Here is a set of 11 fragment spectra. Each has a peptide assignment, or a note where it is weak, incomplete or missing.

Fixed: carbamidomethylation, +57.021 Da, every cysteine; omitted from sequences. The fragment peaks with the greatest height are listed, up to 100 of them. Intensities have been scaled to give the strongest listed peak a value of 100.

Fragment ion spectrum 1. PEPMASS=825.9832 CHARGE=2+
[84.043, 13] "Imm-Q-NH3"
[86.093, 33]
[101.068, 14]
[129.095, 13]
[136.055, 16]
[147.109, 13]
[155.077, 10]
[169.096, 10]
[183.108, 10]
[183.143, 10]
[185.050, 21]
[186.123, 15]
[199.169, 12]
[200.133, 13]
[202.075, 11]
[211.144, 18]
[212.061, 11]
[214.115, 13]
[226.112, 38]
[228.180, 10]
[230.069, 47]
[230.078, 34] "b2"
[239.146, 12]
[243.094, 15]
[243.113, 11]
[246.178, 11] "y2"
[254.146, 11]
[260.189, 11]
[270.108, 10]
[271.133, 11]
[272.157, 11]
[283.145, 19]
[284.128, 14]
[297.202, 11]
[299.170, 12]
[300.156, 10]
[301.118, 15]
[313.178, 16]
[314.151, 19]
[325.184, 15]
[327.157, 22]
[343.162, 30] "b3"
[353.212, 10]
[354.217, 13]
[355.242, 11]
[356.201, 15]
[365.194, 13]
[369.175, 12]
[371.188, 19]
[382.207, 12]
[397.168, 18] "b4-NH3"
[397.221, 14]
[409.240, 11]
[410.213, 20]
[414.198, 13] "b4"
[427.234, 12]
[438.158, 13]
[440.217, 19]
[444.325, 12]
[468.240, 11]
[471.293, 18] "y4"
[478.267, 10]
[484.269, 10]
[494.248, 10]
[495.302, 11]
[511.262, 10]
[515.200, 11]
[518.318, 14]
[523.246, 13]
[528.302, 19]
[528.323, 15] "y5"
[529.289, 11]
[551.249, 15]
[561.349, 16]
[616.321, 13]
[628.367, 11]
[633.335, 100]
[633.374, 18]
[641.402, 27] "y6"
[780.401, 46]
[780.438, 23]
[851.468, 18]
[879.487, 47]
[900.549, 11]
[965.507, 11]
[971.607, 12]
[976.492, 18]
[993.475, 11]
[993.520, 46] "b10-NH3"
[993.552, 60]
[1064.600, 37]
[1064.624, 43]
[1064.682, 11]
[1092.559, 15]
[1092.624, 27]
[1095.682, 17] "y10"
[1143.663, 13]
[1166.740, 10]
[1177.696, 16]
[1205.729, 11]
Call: DNLAAADIILLGPQVK
Chance of being right: 90%
Modified residues: none | Calculated monoisotopic mass: 1649.9352 Da | Order not fixed by the main ion series: D1-N2, D7-L10, P13-Q14, V15-K16

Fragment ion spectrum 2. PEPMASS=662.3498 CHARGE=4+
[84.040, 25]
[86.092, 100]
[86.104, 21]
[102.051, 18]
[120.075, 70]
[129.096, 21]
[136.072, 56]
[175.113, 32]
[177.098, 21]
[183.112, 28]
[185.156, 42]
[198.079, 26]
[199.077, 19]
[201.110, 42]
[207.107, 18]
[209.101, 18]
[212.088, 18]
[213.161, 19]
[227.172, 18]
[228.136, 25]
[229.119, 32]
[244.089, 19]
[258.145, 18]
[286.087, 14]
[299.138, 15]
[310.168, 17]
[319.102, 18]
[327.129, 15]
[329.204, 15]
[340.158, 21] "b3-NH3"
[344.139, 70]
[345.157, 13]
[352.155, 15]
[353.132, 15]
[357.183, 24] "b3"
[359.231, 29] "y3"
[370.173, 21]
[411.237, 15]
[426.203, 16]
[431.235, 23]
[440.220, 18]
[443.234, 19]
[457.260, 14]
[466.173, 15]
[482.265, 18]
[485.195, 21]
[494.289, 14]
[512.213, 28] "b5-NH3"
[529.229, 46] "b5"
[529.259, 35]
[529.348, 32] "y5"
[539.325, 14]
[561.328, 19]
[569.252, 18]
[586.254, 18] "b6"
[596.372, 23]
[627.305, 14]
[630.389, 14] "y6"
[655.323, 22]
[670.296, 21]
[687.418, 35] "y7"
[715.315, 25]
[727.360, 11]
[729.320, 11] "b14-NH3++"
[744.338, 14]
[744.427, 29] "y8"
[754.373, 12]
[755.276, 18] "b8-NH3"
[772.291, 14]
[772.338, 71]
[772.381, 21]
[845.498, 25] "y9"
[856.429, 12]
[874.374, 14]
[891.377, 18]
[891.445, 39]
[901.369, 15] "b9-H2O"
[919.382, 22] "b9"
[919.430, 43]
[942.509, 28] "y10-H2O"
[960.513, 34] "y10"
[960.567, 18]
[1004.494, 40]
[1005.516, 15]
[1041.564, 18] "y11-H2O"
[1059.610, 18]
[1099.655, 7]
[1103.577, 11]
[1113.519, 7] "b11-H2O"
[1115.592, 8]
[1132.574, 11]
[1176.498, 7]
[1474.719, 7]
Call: RAEGDGEGFIVIDDLVDTGGTAVAIR
Chance of being right: 90%
Modified residues: none | Calculated monoisotopic mass: 2645.3297 Da | Order not fixed by the main ion series: R1-E3, G4-D5, E7-F9, I10-V16, A22-V23, A24-R26

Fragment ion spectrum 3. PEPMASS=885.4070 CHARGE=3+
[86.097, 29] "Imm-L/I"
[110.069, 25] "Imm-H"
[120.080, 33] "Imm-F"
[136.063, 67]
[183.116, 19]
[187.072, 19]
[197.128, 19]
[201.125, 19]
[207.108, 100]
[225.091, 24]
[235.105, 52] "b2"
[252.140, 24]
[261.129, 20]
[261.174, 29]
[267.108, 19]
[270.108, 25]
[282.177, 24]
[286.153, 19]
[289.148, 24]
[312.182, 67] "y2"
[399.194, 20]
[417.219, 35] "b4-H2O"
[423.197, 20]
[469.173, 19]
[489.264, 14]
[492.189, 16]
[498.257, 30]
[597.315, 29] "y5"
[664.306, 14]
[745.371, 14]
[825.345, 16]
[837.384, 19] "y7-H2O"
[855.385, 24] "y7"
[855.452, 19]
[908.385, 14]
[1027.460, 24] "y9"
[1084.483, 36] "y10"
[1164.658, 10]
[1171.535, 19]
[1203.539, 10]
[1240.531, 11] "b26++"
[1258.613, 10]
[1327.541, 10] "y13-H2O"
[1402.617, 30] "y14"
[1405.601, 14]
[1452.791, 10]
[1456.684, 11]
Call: SFISVIAGGFGTDGSSSGGDEEVGEHR
Chance of being right: 90%
Modified residues: none | Calculated monoisotopic mass: 2653.1892 Da | Order not fixed by the main ion series: S1-F2, I3-D13, G14-S17, G19-D20, V23-E25

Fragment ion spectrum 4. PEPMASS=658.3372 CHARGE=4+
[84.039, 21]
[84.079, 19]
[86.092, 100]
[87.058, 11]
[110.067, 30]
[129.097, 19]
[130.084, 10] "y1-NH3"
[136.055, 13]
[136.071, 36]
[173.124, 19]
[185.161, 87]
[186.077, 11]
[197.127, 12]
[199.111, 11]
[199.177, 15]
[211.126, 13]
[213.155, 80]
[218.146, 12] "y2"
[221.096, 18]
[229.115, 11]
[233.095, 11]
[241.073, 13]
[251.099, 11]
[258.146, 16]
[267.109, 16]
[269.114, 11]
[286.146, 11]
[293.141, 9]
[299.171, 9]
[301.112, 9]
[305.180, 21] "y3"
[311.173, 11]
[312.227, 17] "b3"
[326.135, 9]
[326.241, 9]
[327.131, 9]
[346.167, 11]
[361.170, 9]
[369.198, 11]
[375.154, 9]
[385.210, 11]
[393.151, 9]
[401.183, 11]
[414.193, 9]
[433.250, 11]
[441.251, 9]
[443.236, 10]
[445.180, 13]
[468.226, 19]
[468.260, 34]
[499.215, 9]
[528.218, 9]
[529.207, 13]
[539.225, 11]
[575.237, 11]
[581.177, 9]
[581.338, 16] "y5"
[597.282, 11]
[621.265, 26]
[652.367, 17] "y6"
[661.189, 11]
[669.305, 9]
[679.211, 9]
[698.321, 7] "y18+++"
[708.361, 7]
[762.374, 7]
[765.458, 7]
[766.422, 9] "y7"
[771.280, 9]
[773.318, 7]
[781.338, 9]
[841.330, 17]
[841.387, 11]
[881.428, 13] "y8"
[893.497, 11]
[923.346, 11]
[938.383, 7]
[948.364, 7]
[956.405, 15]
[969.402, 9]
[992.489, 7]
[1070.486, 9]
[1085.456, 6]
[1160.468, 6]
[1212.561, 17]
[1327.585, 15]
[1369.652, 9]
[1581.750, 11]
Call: VLVILDGYGYREDQQDNAIYSAK
Chance of being right: 90%
Modified residues: none | Calculated monoisotopic mass: 2629.3024 Da | Order not fixed by the main ion series: V1-V3, D6-Q15, I19-Y20, A22-K23

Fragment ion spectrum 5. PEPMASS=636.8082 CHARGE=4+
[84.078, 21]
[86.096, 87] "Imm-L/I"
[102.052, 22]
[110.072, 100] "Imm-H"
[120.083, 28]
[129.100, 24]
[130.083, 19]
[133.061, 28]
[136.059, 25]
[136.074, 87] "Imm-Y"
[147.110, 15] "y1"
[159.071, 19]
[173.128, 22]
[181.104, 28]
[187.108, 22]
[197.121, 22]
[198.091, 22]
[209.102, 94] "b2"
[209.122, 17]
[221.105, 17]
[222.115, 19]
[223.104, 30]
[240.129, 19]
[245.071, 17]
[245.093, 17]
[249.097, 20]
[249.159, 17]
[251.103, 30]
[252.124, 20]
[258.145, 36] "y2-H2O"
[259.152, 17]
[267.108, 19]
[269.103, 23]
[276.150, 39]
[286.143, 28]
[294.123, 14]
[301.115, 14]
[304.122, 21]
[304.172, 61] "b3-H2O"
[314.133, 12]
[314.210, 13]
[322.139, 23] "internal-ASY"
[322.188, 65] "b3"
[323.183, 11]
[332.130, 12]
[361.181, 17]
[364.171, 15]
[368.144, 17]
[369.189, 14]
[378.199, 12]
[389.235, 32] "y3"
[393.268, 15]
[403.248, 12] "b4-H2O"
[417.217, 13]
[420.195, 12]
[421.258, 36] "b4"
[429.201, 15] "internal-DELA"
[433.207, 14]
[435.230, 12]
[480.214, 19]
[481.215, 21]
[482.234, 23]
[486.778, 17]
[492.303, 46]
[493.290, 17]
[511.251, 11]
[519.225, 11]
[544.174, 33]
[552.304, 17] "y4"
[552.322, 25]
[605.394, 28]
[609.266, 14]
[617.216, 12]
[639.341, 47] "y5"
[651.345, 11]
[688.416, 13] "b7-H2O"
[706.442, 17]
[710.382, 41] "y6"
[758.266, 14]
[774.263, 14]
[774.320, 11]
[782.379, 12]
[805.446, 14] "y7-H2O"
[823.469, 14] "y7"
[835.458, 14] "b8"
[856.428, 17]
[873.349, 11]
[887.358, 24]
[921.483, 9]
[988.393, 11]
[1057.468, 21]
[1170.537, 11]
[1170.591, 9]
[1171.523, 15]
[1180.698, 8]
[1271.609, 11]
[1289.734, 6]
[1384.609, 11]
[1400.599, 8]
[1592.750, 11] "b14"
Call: HAIVAITEHMCDVDELASYIEK
Chance of being right: 99%
Modified residues: only the fixed ones | Calculated monoisotopic mass: 2543.2036 Da | Order not fixed by the main ion series: H1-A2, A5-E8, H9-D14, I20-E21

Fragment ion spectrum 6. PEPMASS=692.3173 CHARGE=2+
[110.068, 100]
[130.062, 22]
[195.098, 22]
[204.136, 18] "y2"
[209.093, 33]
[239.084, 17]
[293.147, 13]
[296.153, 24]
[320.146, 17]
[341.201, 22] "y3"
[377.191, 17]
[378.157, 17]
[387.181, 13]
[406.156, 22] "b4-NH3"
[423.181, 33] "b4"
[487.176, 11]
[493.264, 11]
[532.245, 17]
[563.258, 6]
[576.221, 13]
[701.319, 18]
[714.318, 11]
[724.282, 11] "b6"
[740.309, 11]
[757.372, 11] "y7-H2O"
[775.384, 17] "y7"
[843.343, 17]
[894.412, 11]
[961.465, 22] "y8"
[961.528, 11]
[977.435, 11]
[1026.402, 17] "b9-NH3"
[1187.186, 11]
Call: NNGHWDFTAHGK
Chance of being right: 90%
Modified residues: none | Calculated monoisotopic mass: 1382.6116 Da | Order not fixed by the main ion series: N1-H4, F7-A9, G11-K12

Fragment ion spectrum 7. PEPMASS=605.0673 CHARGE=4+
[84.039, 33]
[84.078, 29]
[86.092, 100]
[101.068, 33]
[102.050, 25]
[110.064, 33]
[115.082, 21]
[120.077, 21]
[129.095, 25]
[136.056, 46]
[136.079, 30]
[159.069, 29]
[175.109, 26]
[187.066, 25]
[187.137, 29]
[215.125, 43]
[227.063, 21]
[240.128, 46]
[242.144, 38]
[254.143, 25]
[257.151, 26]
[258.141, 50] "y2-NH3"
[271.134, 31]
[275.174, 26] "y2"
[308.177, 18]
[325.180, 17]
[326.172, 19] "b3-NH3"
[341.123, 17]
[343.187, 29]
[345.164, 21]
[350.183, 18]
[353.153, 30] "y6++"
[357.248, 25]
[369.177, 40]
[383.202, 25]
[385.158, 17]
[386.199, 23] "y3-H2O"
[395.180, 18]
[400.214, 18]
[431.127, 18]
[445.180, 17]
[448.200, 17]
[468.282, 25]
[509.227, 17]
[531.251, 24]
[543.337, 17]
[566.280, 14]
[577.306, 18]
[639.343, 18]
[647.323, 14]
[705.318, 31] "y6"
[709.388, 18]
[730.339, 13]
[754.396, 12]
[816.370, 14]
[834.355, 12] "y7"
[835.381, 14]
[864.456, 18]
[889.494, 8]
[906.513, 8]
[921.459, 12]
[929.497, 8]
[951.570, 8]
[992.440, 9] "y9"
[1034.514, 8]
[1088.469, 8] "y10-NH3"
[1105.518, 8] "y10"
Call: LQTLGLTQGTVVTLSAEGEDEQK
Chance of being right: 60%

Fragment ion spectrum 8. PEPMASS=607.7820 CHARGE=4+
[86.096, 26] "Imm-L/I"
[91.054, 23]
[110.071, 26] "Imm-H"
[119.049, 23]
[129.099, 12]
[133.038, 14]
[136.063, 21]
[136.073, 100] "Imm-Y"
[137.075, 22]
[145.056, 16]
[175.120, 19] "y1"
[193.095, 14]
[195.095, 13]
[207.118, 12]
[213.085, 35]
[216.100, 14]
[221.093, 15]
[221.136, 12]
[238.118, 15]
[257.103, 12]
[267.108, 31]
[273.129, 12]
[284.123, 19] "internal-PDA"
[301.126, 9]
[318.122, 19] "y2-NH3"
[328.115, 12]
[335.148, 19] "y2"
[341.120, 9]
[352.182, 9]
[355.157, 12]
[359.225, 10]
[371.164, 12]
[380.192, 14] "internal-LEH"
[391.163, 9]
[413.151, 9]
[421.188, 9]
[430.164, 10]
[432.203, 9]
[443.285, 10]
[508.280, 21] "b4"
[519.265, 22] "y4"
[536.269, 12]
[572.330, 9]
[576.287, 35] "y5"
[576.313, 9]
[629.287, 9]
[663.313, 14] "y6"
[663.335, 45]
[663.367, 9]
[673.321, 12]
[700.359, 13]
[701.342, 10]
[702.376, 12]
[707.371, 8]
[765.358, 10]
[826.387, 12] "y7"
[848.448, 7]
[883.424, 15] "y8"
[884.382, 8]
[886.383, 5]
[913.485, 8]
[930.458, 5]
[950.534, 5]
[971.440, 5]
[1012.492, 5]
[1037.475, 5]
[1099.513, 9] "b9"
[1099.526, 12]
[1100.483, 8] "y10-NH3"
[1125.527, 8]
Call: KLEHYAQNDPDAYGYSGALCR
Chance of being right: 90%
Modified residues: only the fixed ones | Calculated monoisotopic mass: 2427.0914 Da | Order not fixed by the main ion series: K1-H4, Y5-D9, P10-Y13, A18-L19

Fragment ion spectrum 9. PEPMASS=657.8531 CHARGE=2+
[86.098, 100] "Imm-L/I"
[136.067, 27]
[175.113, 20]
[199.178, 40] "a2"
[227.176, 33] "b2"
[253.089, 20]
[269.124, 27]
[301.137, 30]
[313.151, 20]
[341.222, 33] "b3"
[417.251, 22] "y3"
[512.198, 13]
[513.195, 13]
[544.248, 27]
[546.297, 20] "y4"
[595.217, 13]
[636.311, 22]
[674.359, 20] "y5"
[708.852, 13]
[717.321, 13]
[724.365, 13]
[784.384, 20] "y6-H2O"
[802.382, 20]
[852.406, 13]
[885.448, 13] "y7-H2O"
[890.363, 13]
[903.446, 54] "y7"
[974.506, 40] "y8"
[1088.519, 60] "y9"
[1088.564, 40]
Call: LINATQQEELR
Chance of being right: 99%
Modified residues: none | Calculated monoisotopic mass: 1313.6939 Da | Order not fixed by the main ion series: T5-Q6, E9-R11

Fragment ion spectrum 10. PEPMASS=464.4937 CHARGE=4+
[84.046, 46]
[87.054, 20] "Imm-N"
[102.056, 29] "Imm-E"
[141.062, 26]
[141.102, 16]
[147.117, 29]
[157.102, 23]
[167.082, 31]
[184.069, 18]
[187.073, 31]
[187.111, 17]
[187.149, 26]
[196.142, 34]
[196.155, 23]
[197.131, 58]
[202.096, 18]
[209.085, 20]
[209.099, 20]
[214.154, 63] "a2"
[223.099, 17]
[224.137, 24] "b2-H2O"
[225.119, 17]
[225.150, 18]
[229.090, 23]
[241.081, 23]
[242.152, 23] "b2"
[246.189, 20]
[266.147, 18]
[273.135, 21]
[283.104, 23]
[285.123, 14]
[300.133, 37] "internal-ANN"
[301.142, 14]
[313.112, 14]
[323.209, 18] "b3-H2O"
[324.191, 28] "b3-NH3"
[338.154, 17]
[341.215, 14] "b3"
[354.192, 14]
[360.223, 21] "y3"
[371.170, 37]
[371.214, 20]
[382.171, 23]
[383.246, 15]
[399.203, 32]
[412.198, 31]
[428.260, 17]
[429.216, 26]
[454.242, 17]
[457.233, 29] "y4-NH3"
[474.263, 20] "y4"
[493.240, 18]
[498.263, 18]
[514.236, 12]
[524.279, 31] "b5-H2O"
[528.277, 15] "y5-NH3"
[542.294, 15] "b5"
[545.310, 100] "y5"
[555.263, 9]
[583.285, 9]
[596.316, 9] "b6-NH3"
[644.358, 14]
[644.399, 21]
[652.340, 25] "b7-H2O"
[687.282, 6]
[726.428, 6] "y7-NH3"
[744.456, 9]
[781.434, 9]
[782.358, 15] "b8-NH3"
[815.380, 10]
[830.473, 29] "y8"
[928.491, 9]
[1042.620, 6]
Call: QIVSNAGEEPSVVANNVK
Chance of being right: 90%
Modified residues: none | Calculated monoisotopic mass: 1853.9483 Da | Order not fixed by the main ion series: Q1-I2, S4-N5, A6-P10, S11-V13, N16-K18

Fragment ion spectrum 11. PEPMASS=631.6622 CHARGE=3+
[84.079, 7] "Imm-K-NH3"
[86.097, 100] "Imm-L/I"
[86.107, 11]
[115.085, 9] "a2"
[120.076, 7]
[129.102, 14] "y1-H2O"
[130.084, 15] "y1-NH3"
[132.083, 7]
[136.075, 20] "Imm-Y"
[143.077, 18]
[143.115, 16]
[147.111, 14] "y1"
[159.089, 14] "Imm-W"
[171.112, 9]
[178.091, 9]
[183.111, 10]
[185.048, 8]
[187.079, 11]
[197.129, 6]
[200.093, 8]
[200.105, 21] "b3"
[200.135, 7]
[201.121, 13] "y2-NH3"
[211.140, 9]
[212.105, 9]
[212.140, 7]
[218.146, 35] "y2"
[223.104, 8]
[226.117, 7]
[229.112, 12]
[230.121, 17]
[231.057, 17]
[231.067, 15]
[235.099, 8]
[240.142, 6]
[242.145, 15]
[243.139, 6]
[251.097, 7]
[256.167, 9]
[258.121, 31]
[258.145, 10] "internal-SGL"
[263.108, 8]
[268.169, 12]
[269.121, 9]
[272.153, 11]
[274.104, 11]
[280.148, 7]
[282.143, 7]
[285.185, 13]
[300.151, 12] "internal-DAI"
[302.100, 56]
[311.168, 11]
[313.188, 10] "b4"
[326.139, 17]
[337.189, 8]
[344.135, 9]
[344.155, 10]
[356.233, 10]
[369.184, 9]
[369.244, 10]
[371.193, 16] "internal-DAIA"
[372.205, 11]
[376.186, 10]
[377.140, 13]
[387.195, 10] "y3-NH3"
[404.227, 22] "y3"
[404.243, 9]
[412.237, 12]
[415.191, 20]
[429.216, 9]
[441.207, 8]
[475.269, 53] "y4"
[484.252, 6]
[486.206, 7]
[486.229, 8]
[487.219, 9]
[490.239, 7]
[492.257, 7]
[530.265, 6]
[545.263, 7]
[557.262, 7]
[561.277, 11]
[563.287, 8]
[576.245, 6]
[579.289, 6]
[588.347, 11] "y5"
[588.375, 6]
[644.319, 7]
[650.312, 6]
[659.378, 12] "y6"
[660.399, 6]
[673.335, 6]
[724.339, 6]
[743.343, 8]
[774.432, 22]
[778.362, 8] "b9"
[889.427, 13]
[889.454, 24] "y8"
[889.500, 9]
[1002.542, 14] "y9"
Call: AAGLASYSGLIDDAIAWAK
Chance of being right: 99%
Modified residues: none | Calculated monoisotopic mass: 1891.9680 Da | Order not fixed by the main ion series: A1-G3, A5-G9

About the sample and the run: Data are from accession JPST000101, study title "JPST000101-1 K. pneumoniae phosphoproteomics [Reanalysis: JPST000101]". Source organism: Klebsiella pneumoniae. Digestion was done with trypsin. The spectra were recorded on TripleTOF 5600.